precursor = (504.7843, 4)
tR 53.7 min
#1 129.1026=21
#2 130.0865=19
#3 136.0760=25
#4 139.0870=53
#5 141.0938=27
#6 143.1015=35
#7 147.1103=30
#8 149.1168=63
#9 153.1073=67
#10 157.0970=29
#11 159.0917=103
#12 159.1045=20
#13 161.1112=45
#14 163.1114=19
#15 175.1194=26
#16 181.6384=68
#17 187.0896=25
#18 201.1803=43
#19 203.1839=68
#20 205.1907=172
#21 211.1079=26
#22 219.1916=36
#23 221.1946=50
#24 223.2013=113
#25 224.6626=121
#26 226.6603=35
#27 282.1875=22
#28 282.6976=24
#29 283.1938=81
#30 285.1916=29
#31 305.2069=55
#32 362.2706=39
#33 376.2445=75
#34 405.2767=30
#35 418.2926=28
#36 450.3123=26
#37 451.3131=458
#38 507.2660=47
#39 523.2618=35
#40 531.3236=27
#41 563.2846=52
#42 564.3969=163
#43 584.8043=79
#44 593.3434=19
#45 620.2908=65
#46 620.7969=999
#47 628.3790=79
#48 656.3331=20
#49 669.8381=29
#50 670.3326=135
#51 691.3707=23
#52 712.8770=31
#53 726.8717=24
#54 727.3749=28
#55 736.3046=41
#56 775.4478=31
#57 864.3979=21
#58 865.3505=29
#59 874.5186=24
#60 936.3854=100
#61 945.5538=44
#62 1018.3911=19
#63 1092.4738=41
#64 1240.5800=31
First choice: (itraq8)-AEWYRDDVLLK(itraq8) 99%
Modifications: an iTRAQ 8-plex tag on the N-terminus and an iTRAQ 8-plex tag on K11 | Elemental formula: C79[13C]14H146N22[15N]2O25 | Precursor mass error: -10.9 ppm | Stretches of unproven order: E2-W3, Y4-D6
Annotated peaks: y1 +K(itraq8) 451.3131, y2 +L 564.3969, b1 +(itraq8)-A 376.2445, b3 +EW 691.3707, b6^2 +YRD 563.2846, b7 +D 1240.5800, b7^2 620.7969, b8^2 +V 670.3326, b9^2 +L 726.8717, imm Y 136.0760, imm W 159.0917, b9^2 iso1 727.3749

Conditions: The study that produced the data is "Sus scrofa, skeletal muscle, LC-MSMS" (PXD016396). Species of origin: Sus scrofa domesticus. Sample details: run type: fraction series; strain: Duroc x Landrace x Large White crossbred; material: longissimus dorsi skeletal muscle; multiplexed diets: control (1.31% lysine), lysine deficiency (0.83% lysine), lysine rescue, pooled reference; fraction: 14. For digestion, trypsin was used. The spectra come from Orbitrap Fusion, and fragmentation was by HCD.